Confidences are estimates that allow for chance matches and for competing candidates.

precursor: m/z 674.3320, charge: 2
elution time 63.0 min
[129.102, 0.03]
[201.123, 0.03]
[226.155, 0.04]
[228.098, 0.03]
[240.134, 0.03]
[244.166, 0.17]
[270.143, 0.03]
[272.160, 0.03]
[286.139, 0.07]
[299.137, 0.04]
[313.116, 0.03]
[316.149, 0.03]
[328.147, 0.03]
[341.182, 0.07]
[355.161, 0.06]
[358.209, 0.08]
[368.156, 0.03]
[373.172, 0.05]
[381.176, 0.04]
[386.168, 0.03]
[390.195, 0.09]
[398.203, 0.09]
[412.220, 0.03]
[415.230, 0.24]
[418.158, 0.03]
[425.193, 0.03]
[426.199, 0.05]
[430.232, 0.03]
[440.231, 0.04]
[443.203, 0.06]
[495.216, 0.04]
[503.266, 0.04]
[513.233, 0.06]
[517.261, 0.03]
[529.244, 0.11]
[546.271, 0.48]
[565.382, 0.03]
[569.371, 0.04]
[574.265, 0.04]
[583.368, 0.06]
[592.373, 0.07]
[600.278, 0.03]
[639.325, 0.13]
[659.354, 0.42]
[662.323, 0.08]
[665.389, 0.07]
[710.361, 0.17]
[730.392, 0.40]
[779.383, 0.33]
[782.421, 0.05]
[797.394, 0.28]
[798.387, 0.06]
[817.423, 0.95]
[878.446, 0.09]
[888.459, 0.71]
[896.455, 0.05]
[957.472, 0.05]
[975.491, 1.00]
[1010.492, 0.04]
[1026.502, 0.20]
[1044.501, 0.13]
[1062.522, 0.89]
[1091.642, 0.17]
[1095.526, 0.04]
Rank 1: GDLSSASAIMGNPK
Posterior probability: 0.99
Could also be: none
Chemical formula: C55H94N16O21S
Calculated monoisotopic mass: 1346.6500 Da
Error: -0.4 ppm
Share of listed intensity explained: 67%
Bonds covered: 10 of 13
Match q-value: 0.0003
Precursor neutral mass: 1346.649 Da
Termini: one end was not made by the enzyme
Order taken from the database: G1-L3, P13-K14
Peak identities: 244.17 -> y(2), 358.21 -> y(3), 415.23 -> y(4), 546.27 -> y(5), 659.35 -> y(6), 730.39 -> y(7), 817.42 -> y(8), 888.46 -> y(9), 975.49 -> y(10), 1062.52 -> y(11), 286.14 -> b(3), 373.17 -> b(4), 129.10 -> y(1)-H2O, 226.16 -> y(2)-H2O, 341.18 -> y(3)-NH3, 398.20 -> y(4)-NH3, 529.24 -> y(5)-NH3, 355.16 -> b(4)-H2O, 513.23 -> b(6)-H2O, 201.12 -> internal LS, 272.16 -> internal SAI, 316.15 -> internal DLS

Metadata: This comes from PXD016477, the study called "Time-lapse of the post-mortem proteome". The sample originates from Mus musculus. Sample conditions: strain: CBB6F1; material: mandible (dentary); genotype: wild type; treatment: post-mortem at 21 °C; time: 24 h post-mortem. The proteins had been digested by trypsin. Spectra were acquired on Q Exactive.